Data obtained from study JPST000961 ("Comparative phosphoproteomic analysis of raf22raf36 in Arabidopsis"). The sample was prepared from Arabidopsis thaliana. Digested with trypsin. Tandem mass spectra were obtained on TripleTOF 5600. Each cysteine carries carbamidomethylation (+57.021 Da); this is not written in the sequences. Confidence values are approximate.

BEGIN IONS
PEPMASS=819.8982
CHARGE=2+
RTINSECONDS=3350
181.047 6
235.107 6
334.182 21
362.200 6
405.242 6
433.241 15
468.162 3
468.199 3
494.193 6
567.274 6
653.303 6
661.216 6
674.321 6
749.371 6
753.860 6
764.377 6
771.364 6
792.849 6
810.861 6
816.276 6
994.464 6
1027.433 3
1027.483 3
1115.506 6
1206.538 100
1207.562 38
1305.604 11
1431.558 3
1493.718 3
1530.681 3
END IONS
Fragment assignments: 235.107 [b2+]; 334.182 [b3+]; 433.241 [b4+]; 653.303 [y13++]; 764.377 [y8+]; 994.464 [y10+]; 1027.483 [b10-H2O+]; 1206.538 [y12+]; 1305.604 [y13+]
Match: YAVVPDETGLTDGSSK - high
Monoisotopic mass: 1637.7784 Da
Mass error: +2.1 ppm
Backbone bonds with an ion: 5 of 15
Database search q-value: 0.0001
Source protein: Ultraviolet-B receptor UVR8 (UVR8, Q9FN03)
Species: Arabidopsis thaliana
Stretches of unproven order: Y1-A2, P5-D6, E7-T8, G9-K16